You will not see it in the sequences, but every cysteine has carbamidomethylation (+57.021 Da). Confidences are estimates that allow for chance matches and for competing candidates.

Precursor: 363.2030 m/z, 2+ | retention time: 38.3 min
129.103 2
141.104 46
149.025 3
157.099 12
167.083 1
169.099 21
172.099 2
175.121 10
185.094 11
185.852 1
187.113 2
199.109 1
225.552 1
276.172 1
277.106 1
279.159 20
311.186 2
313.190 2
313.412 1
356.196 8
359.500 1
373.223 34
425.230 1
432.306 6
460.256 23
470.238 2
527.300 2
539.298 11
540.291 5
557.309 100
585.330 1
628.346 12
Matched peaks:
175.121,y1 +R
276.172,y2 +T
373.223,y3 +P
460.256,y4 +S
557.309,y5 +P
279.159,y5++
628.346,y6 +A
169.099,b2 +PA
356.196,y3-NH3
539.298,y5-H2O
141.104,a2
157.099,internal-PS-CO
167.083,internal-PS-H2O
185.094,internal-PS
199.109,internal-PT
Peptide: PAPSPTR
Probability: 0.99
Mods: none; Formula: C31H52N10O10; Monoisotopic mass: 724.3868 Da; Precursor mass error: +6.4 ppm; Order taken from the database: none

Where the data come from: Taxonomy: Homo sapiens. Note that fragmentation was by HCD.